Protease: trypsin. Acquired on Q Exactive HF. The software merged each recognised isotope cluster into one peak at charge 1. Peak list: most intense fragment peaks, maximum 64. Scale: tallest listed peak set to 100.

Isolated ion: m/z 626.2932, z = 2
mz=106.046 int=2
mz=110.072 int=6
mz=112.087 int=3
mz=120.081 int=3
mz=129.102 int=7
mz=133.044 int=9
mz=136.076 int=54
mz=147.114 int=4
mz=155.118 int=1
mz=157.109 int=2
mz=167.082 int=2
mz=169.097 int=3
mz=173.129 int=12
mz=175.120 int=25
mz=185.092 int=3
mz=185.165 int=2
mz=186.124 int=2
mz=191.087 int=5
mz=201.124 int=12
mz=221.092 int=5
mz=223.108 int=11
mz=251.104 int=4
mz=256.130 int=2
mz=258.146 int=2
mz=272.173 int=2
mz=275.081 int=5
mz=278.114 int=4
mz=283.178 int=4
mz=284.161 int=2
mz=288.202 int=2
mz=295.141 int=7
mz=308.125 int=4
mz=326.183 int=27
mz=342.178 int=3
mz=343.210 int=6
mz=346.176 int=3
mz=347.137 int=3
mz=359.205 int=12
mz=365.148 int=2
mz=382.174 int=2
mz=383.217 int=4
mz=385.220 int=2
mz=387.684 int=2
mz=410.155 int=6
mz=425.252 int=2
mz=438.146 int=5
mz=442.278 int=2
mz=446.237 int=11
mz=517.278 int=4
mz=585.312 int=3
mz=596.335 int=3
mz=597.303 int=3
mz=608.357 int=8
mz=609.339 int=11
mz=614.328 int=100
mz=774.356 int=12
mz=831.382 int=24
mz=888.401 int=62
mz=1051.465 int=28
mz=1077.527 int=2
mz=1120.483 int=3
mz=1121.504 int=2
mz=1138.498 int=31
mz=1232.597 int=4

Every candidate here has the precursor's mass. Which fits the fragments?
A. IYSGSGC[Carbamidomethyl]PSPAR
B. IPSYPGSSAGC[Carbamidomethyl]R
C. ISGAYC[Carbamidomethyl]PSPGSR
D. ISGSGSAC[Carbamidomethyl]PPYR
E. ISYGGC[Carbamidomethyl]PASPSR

Selected: E, ISYGGC[Carbamidomethyl]PASPSR. Ion types: b and y; matched: 5 for A, 2 for B, 5 for C, 6 for D and 12 for E.

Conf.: confident
Fragment matches: 112.087 -> imm. R-NH3, 133.044 -> imm. C(cam), 136.076 -> imm. Y, 157.109 -> y1-H2O, 167.082 -> int. SP-H2O, 169.097 -> int. PA, 173.129 -> a2, 175.120 -> y1, 185.092 -> int. SP, 201.124 -> b2, 221.092 -> int. YG, 223.108 -> int. SY-CO, 251.104 -> int. SY, 256.130 -> int. PAS, 275.081 -> int. GGC[Carbamidomethyl], 278.114 -> int. YGG, 308.125 -> int. SYG, 342.178 -> y3-NH3, 346.176 -> b3-H2O, 359.205 -> y3, 365.148 -> int. SYGG, 387.684 -> y7 2+, 438.146 -> int. YGGC[Carbamidomethyl], 446.237 -> y4, 517.278 -> y5, 597.303 -> y6-NH3, 614.328 -> y6, 774.356 -> y7, 831.382 -> y8, 888.401 -> y9, 1051.465 -> y10, 1120.483 -> y11-H2O, 1138.498 -> y11